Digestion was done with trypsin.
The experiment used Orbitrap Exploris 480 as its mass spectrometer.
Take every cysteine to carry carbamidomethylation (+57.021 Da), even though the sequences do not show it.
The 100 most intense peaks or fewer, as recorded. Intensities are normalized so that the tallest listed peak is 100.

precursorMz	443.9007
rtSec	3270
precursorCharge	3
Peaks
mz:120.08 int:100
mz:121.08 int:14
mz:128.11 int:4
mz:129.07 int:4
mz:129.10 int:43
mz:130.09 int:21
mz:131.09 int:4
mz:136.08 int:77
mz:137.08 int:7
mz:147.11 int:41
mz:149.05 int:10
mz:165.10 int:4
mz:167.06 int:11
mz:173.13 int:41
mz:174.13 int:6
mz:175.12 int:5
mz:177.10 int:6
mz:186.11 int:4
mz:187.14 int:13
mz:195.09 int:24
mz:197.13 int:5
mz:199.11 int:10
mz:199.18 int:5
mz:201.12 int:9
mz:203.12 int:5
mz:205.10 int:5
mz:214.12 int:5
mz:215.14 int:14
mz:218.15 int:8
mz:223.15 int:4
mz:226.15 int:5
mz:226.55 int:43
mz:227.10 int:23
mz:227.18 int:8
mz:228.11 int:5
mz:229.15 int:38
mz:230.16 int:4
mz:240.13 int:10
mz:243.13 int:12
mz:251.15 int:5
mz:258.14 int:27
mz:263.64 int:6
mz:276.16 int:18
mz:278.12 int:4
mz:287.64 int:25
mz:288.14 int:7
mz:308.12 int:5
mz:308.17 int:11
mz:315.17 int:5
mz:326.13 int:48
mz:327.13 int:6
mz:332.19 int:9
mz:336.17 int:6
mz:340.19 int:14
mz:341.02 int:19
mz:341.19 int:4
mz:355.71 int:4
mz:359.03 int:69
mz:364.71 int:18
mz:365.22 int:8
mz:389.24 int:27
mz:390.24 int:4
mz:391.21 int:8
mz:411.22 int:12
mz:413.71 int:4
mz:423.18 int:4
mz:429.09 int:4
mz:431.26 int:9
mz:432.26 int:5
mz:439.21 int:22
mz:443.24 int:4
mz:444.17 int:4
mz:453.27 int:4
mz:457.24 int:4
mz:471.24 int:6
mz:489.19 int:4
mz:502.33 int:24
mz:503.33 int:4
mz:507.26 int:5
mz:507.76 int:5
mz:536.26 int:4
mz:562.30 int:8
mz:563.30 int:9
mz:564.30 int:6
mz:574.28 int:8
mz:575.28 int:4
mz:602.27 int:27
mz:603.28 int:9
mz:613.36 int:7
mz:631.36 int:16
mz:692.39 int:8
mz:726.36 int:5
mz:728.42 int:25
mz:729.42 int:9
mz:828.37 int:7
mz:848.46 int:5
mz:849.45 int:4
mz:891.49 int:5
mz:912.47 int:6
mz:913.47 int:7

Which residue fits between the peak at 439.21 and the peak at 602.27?
The difference is 163.06, which corresponds to tyrosine (Y), residue mass 163.06.

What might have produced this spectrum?
MGHIYPEILEK
Conf.: very strong, 99%
Other contenders: none in contention

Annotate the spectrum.
y1-H2O (129.10), y1-NH3 (130.09), y1-NH3 iso1 (131.09), Y immonium (136.08), Y immonium iso1 (137.08), y1 (147.11), y2-H2O (258.14), y2 (276.16), b3-H2O (308.12), internal-GHI (308.17), b3 (326.13), b3 iso1 (327.13), internal-PEI (340.19), internal-PEI iso1 (341.19), y6-H2O++ (355.71), y6++ (364.71), y6++ iso1 (365.22), y3 (389.24), y3 iso1 (390.24), a4 (411.22), b4 (439.21), internal-PEIL (453.27), b8++ (471.24), y4 (502.33), y4 iso1 (503.33), a5 (574.28), a5 iso1 (575.28), b5 (602.27), b5 iso1 (603.28), y5-H2O (613.36), y5 (631.36), y6 (728.42), y6 iso1 (729.42), b7 (828.37), y7 (891.49)

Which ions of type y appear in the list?
y1, y2, y3, y4, y5, y6 and y7.